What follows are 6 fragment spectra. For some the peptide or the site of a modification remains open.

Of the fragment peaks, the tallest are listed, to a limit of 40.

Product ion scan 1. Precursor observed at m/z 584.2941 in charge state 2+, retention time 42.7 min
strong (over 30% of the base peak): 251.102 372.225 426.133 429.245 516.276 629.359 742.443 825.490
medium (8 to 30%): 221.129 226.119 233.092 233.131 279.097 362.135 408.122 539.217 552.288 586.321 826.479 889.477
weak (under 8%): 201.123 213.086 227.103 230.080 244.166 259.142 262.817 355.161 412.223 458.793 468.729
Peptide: DYM[Oxidation]ILSGPQK [0.99]
Molecular formula: C51H82N12O17S | Explained intensity: 80% | Protein: Cannabinoid receptor 2 (CNR2, P34972)
Fragment annotation: LS internal 201.12 | PQ internal 226.12 | a(2) 251.10 | b(2) 279.10 | b(3)-CH4SO 362.14 | y(3) 372.23 | b(3)-H2O 408.12 | b(3) 426.13 | y(4) 429.25 | y(5) 516.28 | b(4) 539.22 | precursor-CH4SO++ 552.29 | y(6) 629.36 | y(7) 742.44 | y(8) 889.48

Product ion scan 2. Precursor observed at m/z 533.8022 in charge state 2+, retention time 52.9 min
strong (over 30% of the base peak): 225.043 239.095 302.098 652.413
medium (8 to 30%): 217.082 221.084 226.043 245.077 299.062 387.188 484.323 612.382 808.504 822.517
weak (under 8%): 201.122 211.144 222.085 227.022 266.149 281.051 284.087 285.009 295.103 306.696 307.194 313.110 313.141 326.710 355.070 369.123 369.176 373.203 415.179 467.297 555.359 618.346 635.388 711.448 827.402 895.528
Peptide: no peptide assigned

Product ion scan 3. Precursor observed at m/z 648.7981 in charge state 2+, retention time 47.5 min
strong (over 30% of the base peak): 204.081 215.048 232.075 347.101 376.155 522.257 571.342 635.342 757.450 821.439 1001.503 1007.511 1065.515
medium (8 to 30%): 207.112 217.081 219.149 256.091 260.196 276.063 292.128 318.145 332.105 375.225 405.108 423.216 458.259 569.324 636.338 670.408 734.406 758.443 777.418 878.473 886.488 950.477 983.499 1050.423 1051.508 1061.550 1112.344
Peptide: AC[Carbamidomethyl]DESVLM[Oxidation]DLK [0.99]
Molecular formula: C52H89N13O21S2 | Explained intensity: 59% | Protein: Probable ATP-dependent RNA helicase DDX41 (DDX41, Q9UJV9)
Fragment annotation: a(2) 204.08 | ES internal 217.08 | b(2) 232.08 | y(2) 260.20 | C[Carbamidomethyl]D internal 276.06 | b(3) 347.10 | y(3) 375.23 | LM[Oxidation]D internal 376.16 | C[Carbamidomethyl]DE internal 405.11 | y(4)-CH4SO 458.26 | y(4) 522.26 | y(5)-CH4SO 571.34 | y(5) 635.34 | y(6)-CH4SO 670.41 | y(6) 734.41 | y(7) 821.44 | y(8)-CH4SO 886.49 | y(8) 950.48 | y(9) 1065.52

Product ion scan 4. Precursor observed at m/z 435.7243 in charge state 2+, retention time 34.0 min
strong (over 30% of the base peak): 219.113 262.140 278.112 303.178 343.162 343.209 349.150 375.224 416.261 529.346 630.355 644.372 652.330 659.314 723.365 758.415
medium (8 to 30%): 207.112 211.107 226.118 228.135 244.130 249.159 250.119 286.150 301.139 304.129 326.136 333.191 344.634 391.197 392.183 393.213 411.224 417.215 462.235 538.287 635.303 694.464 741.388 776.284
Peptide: FANYIDK [0.99]
Molecular formula: C41H59N9O12 | Explained intensity: 36% | Protein: Vimentin (VIM, P08670)
Fragment annotation: b(2) 219.11 | y(2)-H2O 244.13 | y(2) 262.14 | ANY internal 349.15 | y(3) 375.22 | NYI internal 391.20 | YID internal 392.18 | ANYI internal 462.24 | y(4) 538.29 | y(5)-NH3 635.30 | y(5) 652.33 | y(6) 723.37

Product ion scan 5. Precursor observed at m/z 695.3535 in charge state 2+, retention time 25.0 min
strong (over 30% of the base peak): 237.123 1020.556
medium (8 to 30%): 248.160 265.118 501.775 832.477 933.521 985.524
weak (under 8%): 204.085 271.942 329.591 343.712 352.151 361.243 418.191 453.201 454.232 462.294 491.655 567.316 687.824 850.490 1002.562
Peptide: unassigned

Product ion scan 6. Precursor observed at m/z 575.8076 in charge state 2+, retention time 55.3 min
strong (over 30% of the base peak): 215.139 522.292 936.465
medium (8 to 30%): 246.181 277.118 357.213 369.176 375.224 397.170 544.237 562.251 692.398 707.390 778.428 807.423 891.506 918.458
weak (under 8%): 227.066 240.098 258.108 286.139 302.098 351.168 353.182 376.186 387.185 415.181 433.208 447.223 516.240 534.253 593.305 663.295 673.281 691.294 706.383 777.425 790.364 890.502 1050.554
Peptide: TIEDTLMTVK [0.80]
Fragment annotation: b(2) 215.14 | y(2) 246.18 | TLMT internal 447.22 | y(6) 692.40 | y(7) 807.42 | y(8)-H2O 918.46 | y(8) 936.47

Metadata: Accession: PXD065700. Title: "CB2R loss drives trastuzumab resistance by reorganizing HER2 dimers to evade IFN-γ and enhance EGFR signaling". Sample: Homo sapiens. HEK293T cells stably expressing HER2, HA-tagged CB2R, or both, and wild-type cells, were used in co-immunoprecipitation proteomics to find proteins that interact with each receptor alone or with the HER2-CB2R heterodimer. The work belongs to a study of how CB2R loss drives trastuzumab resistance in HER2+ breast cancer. Peptides were produced with trypsin as the protease. Fragmentation: HCD; instrument: Q Exactive.